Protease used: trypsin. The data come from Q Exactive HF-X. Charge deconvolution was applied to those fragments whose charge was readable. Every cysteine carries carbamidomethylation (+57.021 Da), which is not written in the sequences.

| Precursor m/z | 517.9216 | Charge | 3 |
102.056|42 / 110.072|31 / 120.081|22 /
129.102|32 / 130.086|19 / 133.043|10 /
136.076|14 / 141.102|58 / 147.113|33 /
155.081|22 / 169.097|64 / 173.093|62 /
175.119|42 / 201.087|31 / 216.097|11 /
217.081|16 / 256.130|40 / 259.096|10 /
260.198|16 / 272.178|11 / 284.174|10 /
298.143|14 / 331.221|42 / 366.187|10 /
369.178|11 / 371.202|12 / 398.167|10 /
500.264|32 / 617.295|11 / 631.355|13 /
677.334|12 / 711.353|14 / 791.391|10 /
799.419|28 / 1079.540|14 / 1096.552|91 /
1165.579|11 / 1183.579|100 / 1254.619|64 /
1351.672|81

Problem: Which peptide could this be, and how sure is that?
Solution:
#1 AEPASPAEAPQGDRR (confidence 0.99)

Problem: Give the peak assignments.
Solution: immonium E (102.06) | internal PA-CO (141.10) | internal PA (169.10) | a2 (173.09) | y1 (175.12) | b2 (201.09) | internal PAS (256.13) | b3 (298.14) | y2 (331.22) | b4 (369.18) | internal PQGD (398.17) | y6-NH3 (711.35) | y7 (799.42) | y10 (1096.55) | y11-H2O (1165.58) | y11 (1183.58) | y12 (1254.62) | y13 (1351.67)